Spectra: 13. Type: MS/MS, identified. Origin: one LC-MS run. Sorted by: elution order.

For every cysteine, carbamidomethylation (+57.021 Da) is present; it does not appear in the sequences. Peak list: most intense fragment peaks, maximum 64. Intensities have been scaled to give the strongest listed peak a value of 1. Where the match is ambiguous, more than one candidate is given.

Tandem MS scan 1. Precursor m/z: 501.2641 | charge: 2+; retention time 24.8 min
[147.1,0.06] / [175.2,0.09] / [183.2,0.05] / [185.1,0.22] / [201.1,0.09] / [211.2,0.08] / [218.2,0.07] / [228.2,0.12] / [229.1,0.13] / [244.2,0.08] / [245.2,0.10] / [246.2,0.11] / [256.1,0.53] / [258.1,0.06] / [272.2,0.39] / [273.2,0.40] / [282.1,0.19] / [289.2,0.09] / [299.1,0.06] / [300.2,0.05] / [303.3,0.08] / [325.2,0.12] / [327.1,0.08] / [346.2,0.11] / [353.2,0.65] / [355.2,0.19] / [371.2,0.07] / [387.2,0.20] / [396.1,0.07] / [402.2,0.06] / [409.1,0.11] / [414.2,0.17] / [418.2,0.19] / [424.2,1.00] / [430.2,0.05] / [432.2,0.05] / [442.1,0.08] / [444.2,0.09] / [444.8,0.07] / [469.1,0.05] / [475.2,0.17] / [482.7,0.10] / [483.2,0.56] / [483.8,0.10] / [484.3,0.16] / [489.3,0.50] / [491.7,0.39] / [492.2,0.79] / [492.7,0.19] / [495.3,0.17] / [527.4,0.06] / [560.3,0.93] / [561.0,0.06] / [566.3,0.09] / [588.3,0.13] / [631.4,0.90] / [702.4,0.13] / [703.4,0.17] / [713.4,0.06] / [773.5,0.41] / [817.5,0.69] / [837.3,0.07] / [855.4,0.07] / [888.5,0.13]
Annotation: 147.1 = y1, 201.1 = a2 or y2-NH3, 211.2 = b2-H2O, 218.2 = y2, 229.1 = b2, 245.2 = y5²⁺, 272.2 = a3, 282.1 = b3-H2O, 289.2 = y3, 300.2 = b3, 353.2 = b4-H2O, 371.2 = b4, 387.2 = y9²⁺, 418.2 = y4, 442.1 = b5, 489.3 = y5, 492.2 = prec-H2O²⁺, 495.3 = b6-H2O, 560.3 = y6, 566.3 = b7-H2O, 631.4 = y7, 702.4 = y8, 713.4 = b8, 773.5 = y9, 855.4 = b10
Shortlist:
1) EVAAAAAEAAK (prob. 99%)
Share of listed intensity explained: 48%
Bonds covered: 9 of 10
Neutral mass: 1000.514 Da

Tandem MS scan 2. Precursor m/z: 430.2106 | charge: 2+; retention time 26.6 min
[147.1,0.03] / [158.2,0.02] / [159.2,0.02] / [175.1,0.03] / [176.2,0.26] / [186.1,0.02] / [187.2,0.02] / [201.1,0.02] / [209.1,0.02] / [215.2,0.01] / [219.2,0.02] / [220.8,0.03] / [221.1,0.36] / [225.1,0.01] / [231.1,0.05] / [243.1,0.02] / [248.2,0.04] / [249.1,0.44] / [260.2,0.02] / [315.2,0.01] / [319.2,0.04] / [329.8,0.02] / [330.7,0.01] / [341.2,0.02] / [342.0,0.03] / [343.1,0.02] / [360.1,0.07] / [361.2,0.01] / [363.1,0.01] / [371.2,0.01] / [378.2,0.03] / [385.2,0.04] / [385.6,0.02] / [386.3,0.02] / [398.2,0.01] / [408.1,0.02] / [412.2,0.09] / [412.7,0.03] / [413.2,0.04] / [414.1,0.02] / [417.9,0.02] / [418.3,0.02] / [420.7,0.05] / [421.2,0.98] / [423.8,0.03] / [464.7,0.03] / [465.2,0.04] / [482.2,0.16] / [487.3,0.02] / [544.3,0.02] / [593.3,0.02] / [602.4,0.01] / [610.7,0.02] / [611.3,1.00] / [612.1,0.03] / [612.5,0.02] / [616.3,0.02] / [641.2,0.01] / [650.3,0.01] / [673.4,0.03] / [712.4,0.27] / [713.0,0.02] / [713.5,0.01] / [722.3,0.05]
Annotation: 147.1 = y1, 221.1 = a2, 248.2 = y2, 249.1 = b2, 319.2 = y3, 360.1 = b3-H2O, 361.2 = b3-H2O 13C, 378.2 = b3, 421.2 = prec-H2O²⁺, 465.2 = y4-NH3, 482.2 = y4, 593.3 = y5-H2O, 611.3 = y5, 612.1 = y5 13C, 712.4 = y6
Shortlist:
1) FTEYATK (prob. 99%)
Share of listed intensity explained: 72%
Bonds covered: 6 of 6
Neutral mass: 858.407 Da

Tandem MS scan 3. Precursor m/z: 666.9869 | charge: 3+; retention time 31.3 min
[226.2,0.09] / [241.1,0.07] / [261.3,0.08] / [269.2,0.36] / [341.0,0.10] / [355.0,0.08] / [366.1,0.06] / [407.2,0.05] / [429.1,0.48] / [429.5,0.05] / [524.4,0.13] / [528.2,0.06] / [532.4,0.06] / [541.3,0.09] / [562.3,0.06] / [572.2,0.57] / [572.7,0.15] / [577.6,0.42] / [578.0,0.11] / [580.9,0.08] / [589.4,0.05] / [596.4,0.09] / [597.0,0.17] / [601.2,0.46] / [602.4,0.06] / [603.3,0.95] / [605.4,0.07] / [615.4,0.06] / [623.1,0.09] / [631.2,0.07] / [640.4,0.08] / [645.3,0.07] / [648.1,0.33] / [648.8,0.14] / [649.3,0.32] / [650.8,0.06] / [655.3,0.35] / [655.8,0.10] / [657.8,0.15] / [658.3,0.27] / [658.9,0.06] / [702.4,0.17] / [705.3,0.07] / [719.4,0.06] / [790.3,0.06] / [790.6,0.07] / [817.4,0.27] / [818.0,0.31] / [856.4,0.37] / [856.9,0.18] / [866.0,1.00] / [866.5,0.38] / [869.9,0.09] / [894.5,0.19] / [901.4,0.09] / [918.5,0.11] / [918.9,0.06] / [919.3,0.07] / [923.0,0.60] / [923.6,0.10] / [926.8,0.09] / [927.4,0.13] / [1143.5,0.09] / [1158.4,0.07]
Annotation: 241.1 = a4, 261.3 = y2, 269.2 = b4, 366.1 = b5, 429.1 = b9²⁺, 528.2 = y5-NH3, 532.4 = b11-H2O²⁺, 541.3 = b11²⁺, 572.2 = y11²⁺, 577.6 = y16³⁺, 596.4 = b12-H2O²⁺, 605.4 = b12²⁺, 648.1 = y19³⁺, 658.3 = y6-H2O, 702.4 = b8-NH3, 719.4 = b8, 790.3 = y8, 817.4 = y15²⁺, 856.4 = b9, 866.0 = y16²⁺, 869.9 = b18²⁺, 894.5 = y17²⁺, 901.4 = y9-NH3, 918.5 = y9, 923.0 = y18²⁺, 927.4 = b19²⁺, 1143.5 = y11
Shortlist:
1) GPGGPPQQHPQQGGMGNINK (prob. 99%)
Share of listed intensity explained: 53%
Bonds covered: 11 of 19
Neutral mass: 1997.939 Da

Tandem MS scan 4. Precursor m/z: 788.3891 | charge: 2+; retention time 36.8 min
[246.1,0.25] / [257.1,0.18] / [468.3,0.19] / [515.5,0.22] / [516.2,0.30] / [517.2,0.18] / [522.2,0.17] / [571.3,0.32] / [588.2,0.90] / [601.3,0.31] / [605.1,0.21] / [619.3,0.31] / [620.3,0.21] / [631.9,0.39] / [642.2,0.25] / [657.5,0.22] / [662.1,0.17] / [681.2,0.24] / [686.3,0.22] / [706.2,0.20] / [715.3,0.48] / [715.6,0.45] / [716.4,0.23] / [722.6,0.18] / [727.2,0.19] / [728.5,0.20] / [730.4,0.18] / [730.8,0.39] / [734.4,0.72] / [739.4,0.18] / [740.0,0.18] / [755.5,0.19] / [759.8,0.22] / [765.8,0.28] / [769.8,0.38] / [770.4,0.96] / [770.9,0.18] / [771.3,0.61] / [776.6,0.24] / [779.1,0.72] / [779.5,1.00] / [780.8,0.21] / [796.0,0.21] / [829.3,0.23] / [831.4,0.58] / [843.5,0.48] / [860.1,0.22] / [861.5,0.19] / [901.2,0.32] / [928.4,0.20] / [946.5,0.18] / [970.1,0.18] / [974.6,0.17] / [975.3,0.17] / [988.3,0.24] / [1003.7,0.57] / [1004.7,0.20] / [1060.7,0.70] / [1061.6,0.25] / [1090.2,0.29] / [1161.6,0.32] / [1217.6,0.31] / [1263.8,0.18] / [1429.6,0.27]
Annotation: 257.1 = y2-H2O, 601.3 = y6, 631.9 = y12²⁺, 681.2 = y13²⁺, 715.3 = y7, 779.5 = prec-H2O²⁺, 843.5 = y8, 861.5 = b8, 975.3 = b9, 1161.6 = y11, 1429.6 = b14
Shortlist:
1) ITVTCGTQNPAGTQK (prob. 90%)
Share of listed intensity explained: 20%
Bonds covered: 7 of 14
Neutral mass: 1574.764 Da

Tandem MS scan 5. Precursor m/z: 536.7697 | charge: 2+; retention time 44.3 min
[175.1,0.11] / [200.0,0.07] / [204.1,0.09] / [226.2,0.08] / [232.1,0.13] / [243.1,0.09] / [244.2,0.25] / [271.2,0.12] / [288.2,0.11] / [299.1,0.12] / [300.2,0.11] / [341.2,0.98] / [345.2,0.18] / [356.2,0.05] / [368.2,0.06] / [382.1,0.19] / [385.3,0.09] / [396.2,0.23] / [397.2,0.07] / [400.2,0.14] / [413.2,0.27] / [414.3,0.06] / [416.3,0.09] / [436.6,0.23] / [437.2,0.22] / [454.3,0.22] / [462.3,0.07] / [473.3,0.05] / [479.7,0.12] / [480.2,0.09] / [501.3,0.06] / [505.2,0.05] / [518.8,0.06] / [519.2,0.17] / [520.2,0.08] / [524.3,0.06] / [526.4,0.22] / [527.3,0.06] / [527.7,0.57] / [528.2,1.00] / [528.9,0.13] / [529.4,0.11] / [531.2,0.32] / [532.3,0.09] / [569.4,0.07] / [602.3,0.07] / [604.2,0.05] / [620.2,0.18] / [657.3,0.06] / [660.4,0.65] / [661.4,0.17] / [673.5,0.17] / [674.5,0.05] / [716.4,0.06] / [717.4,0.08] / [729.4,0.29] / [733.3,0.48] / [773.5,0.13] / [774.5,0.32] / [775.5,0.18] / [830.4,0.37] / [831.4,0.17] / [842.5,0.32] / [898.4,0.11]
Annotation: 175.1 = y1, 226.2 = b3-NH3, 243.1 = b3, 271.2 = y2-NH3, 288.2 = y2, 396.2 = b5-NH3, 397.2 = b5-NH3 13C, 413.2 = b5, 414.3 = b5 13C, 416.3 = y3, 479.7 = y8²⁺, 524.3 = b6-H2O, 527.7 = prec-H2O²⁺, 531.2 = y4, 532.3 = y4 13C, 657.3 = b7, 660.4 = y5, 661.4 = y5 13C, 773.5 = y6, 830.4 = y7, 831.4 = y7 13C, 898.4 = b9
Shortlist:
1) GGQGLEDQLR (prob. 99%)
Share of listed intensity explained: 35%
Bonds covered: 8 of 9
Neutral mass: 1071.525 Da

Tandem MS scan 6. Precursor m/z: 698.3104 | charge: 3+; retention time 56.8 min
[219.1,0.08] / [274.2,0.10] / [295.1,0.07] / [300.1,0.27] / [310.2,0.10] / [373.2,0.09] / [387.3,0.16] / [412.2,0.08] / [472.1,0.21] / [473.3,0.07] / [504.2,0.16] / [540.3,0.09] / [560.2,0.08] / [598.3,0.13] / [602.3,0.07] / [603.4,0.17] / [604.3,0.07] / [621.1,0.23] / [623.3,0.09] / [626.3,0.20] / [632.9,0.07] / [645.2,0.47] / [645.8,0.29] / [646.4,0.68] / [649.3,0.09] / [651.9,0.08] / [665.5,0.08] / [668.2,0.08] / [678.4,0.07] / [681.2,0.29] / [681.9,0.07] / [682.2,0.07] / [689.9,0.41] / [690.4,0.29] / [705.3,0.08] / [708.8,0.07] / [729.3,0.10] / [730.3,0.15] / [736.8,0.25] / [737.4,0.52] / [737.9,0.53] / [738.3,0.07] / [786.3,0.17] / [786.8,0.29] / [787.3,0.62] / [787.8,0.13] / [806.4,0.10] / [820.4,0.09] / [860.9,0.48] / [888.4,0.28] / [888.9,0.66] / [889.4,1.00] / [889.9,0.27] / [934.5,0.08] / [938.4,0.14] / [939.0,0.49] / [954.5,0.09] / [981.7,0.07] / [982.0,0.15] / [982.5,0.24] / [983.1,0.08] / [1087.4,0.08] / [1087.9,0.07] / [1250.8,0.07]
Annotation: 219.1 = b2, 300.1 = b3-H2O, 504.2 = b5-H2O, 603.4 = b6-H2O, 604.3 = b6-H2O 13C, 621.1 = b6, 736.8 = y12²⁺, 786.8 = y13²⁺, 806.4 = y6, 888.9 = y15²⁺, 981.7 = y17²⁺
Shortlist:
1) MSVGFVGNSTCM[Oxidation]QEVM[Oxidation]KR (prob. 90%)
Share of listed intensity explained: 18%
Bonds covered: 6 of 17
Neutral mass: 2091.909 Da

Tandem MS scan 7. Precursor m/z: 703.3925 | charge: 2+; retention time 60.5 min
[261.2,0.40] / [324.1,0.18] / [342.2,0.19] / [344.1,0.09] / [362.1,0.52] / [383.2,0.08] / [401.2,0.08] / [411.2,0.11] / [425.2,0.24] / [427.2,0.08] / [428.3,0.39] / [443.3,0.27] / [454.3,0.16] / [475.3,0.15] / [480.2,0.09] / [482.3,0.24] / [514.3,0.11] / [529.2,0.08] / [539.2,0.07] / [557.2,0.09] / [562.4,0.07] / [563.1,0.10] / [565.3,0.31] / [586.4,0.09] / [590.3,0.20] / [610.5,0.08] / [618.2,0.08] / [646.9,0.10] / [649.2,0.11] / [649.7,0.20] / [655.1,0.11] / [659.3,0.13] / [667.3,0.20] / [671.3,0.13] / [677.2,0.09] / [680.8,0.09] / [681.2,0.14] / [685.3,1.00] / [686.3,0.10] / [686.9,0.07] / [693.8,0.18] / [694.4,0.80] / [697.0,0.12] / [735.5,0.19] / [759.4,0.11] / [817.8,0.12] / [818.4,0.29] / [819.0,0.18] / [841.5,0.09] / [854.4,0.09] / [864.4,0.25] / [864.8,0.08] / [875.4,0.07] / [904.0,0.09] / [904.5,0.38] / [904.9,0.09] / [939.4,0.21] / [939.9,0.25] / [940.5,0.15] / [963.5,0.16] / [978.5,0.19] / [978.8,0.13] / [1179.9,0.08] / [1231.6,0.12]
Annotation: 411.2 = y4-NH3, 425.2 = b4-H2O, 428.3 = y4, 443.3 = b4, 482.3 = y9²⁺, 514.3 = a5, 565.3 = y5, 590.3 = y11²⁺, 646.9 = y12²⁺, 671.3 = b6, 694.4 = prec-H2O²⁺, 735.5 = y7, 841.5 = b8, 864.4 = y8, 963.5 = y9, 978.5 = b9, 1231.6 = b12
Shortlist:
1) LLSEVEAVHGPVR (prob. 99%)
Share of listed intensity explained: 34%
Bonds covered: 8 of 12
Neutral mass: 1404.770 Da

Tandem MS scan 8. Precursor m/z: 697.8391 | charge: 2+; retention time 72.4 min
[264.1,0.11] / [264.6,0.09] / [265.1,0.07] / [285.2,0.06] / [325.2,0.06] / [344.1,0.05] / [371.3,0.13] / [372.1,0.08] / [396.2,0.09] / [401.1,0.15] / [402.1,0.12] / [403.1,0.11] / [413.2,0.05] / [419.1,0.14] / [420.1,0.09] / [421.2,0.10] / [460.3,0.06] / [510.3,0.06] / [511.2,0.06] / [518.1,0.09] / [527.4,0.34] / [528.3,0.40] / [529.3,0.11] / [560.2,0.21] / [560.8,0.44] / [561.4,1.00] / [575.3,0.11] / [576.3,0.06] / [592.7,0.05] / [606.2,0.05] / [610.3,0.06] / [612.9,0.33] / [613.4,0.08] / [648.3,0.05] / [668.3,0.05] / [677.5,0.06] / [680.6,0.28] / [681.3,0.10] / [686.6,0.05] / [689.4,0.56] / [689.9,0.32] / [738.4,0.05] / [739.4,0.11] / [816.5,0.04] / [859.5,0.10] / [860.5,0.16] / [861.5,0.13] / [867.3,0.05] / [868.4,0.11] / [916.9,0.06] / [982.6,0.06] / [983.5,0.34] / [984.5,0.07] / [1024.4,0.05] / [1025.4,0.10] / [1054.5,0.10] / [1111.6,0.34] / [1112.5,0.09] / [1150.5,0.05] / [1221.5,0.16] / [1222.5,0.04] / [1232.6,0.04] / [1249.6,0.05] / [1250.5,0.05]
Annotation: 285.2 = b3, 325.2 = b4-NH3, 396.2 = b5-NH3, 413.2 = b5, 460.3 = y4, 510.3 = b6-H2O, 511.2 = b6-NH3, 527.4 = y9²⁺, 528.3 = b6, 529.3 = b6 13C, 575.3 = y5, 738.4 = y6, 867.3 = y7, 982.6 = y8
Shortlist:
1) GNLGADEYDTIVK (prob. 98%)
Share of listed intensity explained: 18%
Bonds covered: 7 of 12
Neutral mass: 1393.664 Da

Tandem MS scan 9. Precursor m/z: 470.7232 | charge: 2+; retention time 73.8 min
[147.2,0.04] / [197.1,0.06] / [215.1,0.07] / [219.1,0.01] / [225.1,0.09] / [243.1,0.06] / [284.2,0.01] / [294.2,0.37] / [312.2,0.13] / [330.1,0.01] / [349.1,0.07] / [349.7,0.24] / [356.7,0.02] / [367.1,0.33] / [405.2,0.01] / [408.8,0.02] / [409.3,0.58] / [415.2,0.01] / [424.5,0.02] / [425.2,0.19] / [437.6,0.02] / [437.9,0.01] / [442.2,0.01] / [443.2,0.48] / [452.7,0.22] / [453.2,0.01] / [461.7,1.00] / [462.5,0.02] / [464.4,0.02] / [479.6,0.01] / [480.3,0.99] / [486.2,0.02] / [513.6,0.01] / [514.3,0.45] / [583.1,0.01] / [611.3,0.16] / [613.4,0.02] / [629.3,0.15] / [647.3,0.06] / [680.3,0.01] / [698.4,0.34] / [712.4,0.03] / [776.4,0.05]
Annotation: 147.2 = y1, 215.1 = a2, 225.1 = b2-H2O, 243.1 = b2, 294.2 = y2, 312.2 = b3-H2O, 349.7 = y6²⁺, 409.3 = y3, 443.2 = b4-H2O, 461.7 = prec-H2O²⁺, 480.3 = y4, 514.3 = b5-H2O, 611.3 = y5, 629.3 = b6-H2O, 647.3 = b6, 698.4 = y6, 776.4 = b7-H2O
Shortlist:
1) ELSMADFK (prob. 99%)
Share of listed intensity explained: 82%
Bonds covered: 6 of 7
Neutral mass: 939.432 Da

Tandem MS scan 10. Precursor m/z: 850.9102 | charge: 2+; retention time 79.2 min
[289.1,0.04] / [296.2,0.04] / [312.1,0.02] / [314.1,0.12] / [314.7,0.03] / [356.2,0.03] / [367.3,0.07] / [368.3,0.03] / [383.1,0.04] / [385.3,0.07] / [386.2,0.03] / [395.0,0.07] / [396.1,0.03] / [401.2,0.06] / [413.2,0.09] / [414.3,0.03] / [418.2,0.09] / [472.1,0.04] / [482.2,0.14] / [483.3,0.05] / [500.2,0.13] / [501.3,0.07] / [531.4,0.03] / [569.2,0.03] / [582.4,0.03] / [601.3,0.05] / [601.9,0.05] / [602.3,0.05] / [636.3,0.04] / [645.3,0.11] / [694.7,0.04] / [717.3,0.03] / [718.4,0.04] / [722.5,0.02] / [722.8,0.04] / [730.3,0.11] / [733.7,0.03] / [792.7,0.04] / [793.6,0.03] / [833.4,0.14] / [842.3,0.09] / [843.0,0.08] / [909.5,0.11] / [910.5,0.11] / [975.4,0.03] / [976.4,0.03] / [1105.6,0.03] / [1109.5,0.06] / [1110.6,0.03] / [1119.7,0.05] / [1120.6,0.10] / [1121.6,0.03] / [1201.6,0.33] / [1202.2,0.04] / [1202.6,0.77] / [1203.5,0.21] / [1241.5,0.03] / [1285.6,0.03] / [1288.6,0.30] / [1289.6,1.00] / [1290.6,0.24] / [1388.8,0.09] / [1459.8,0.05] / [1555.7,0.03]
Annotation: 289.1 = y3, 296.2 = b3-H2O, 314.1 = b3, 385.3 = a4, 401.2 = y4-NH3, 413.2 = b4, 414.3 = b4 13C, 418.2 = y4, 482.2 = b5-H2O, 500.2 = b5, 531.4 = y5, 601.3 = y11²⁺, 602.3 = y6, 717.3 = y7, 730.3 = y14²⁺, 975.4 = y9, 1201.6 = y11, 1288.6 = y12
Shortlist:
1) ELAVSPEEEDAIEAAK (prob. 99%)
Share of listed intensity explained: 29%
Bonds covered: 10 of 15
Neutral mass: 1699.806 Da

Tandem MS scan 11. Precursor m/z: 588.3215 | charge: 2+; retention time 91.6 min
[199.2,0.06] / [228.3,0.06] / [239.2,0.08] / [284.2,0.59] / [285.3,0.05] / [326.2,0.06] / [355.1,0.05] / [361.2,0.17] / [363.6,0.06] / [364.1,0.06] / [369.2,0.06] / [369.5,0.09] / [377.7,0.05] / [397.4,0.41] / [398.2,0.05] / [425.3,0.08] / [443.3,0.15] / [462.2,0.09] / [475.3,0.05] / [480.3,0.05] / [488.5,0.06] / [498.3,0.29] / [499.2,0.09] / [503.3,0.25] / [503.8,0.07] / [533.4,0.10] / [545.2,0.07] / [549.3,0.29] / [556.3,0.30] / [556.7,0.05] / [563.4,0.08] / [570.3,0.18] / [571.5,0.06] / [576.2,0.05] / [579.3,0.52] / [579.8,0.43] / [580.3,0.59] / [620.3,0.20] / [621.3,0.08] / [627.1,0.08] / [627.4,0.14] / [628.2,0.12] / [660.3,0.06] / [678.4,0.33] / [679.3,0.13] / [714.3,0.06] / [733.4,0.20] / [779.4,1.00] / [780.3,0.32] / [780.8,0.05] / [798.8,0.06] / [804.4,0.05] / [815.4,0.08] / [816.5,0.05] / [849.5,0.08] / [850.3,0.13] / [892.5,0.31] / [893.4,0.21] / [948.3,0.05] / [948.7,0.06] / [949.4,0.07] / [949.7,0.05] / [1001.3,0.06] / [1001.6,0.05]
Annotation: 284.2 = b3, 361.2 = y2, 397.4 = b4, 398.2 = b4 13C, 462.2 = y3, 480.3 = b5-H2O, 498.3 = b5, 499.2 = b5 13C, 503.3 = y8²⁺, 545.2 = y4-H2O, 563.4 = y4, 579.3 = prec-H2O²⁺, 580.3 = prec-NH3²⁺, 660.3 = y5-H2O, 678.4 = y5, 679.3 = y5 13C, 714.3 = b7, 779.4 = y6, 780.3 = y6 13C, 815.4 = b8, 816.5 = b8 13C, 892.5 = y7, 893.4 = y7 13C, 1001.6 = b9
Shortlist:
1) GLLLTDTTWR (prob. 99%)
Share of listed intensity explained: 59%
Bonds covered: 8 of 9
Neutral mass: 1174.628 Da

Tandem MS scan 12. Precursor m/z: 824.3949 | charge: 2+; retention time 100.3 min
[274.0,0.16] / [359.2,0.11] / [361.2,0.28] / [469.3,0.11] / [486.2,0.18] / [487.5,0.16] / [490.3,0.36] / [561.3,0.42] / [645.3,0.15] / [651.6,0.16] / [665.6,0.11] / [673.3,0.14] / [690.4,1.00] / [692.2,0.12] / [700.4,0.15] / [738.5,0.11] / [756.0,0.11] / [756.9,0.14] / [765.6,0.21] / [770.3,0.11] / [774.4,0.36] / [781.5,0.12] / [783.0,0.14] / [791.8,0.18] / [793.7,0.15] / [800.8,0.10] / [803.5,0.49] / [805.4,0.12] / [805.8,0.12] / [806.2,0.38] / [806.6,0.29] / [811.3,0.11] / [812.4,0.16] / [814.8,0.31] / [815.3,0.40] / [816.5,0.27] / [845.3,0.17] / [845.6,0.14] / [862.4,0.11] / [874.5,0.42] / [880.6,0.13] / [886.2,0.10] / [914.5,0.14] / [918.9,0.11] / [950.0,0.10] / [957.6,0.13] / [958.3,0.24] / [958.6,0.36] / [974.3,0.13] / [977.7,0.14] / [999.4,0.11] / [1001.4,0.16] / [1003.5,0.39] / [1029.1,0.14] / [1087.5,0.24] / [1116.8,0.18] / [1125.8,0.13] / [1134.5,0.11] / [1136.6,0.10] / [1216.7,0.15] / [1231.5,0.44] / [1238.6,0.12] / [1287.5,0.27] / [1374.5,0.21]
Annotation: 274.0 = y2, 361.2 = y3, 490.3 = y4, 561.3 = y5, 645.3 = b6, 673.3 = y6-NH3, 690.4 = y6, 774.4 = b7, 803.5 = y7, 815.3 = prec-H2O²⁺, 845.3 = b8, 874.5 = y8, 958.6 = b9, 1003.5 = y9, 1087.5 = b10, 1116.8 = y10, 1231.5 = y11, 1287.5 = b12, 1374.5 = b13
Shortlist:
1) ADMVDLEAIEAESVR (prob. 99%)
Share of listed intensity explained: 49%
Bonds covered: 10 of 14
Neutral mass: 1646.775 Da

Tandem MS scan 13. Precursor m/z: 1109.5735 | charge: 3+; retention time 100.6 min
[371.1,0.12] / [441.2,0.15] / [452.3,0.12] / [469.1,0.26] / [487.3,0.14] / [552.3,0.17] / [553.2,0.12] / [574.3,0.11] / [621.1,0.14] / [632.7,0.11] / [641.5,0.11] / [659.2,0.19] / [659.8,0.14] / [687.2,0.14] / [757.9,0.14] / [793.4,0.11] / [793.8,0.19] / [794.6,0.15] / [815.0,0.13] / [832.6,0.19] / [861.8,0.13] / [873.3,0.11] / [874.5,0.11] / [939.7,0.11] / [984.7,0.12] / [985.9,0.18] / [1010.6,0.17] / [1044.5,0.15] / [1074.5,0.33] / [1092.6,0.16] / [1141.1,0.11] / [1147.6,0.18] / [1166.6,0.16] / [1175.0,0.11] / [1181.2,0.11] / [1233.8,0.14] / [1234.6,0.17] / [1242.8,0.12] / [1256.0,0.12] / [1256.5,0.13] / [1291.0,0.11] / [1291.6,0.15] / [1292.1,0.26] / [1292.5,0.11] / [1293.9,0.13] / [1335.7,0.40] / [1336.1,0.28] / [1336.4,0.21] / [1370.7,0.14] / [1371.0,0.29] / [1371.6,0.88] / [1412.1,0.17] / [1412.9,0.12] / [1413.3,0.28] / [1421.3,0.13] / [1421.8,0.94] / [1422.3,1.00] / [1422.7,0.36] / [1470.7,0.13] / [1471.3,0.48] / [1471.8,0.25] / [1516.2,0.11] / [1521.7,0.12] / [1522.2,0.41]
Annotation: 469.1 = b6-H2O, 487.3 = b6, 659.2 = b8, 832.6 = y7, 1074.5 = y9, 1141.1 = y22²⁺, 1233.8 = y24²⁺, 1291.6 = y25²⁺, 1370.7 = y27²⁺, 1470.7 = y29²⁺ or b16-NH3
Shortlist:
1) SAGATVTASDGEVIVEGVVAPTPGSEITKEDVLK (prob. 90%)
Share of listed intensity explained: 13%
Bonds covered: 8 of 33
Neutral mass: 3325.699 Da

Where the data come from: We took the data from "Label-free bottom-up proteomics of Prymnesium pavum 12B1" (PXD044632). Organism: Prymnesium parvum. The sample: strain: 12B1; material: lyophilized cell pellet; extract: tryptic peptides (urea/SDS lysate). Digestion enzyme: trypsin. The peptide ions were fragmented by CID; the mass spectrometer was Orbitrap Fusion. The fragment scans are low resolution (about ±0.5 m/z).